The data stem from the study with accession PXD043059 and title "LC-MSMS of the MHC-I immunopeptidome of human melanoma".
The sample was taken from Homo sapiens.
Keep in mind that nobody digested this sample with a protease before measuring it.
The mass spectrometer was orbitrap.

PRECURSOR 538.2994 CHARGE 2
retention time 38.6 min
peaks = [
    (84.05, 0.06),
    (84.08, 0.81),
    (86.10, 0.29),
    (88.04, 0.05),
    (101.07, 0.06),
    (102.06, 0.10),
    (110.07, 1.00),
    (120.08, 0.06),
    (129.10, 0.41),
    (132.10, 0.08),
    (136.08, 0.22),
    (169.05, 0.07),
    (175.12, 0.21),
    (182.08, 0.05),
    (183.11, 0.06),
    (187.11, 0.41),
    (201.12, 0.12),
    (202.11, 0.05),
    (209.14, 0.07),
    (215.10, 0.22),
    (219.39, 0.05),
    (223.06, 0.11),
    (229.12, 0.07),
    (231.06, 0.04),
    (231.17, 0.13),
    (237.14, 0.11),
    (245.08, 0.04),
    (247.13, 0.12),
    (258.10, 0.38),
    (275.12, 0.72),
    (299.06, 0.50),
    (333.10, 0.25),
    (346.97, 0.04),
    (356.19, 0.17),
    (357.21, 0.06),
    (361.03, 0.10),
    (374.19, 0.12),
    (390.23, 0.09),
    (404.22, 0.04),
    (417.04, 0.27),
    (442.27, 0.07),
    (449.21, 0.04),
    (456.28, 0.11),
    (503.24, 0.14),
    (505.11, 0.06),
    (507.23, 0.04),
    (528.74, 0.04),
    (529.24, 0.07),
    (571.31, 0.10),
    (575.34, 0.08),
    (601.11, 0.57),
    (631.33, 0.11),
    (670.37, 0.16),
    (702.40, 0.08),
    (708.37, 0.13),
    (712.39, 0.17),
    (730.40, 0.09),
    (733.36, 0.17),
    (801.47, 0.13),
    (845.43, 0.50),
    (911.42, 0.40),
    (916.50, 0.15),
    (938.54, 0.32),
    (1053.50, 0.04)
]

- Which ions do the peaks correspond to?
  84.05 is imm. E-H2O | 84.08 is imm. K-NH3 | 86.10 is imm. L/I | 88.04 is imm. D | 102.06 is imm. E | 110.07 is imm. H | 132.10 is y1 | 231.17 is y2 | 247.13 is a2 | 275.12 is b2 | 356.19 is b3-H2O | 357.21 is internal VEK | 374.19 is b3 | 442.27 is internal KVDV | 456.28 is internal VEKV | 503.24 is b4 | 631.33 is b5 | 702.40 is y6 | 712.39 is b6-H2O | 730.40 is b6 | 801.47 is y7 | 845.43 is b7 | 938.54 is y8

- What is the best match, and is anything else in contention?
  HHVEKVDVL
Estimated confidence: 0.99

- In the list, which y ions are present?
  y1, y2, y6, y7 and y8.

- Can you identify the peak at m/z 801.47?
  You are looking at y7 at m/z 801.47, which corresponds to the last 7 residues (VEKVDVL), charge 1+.

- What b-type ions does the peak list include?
  b2, b3, b4, b5, b6 and b7.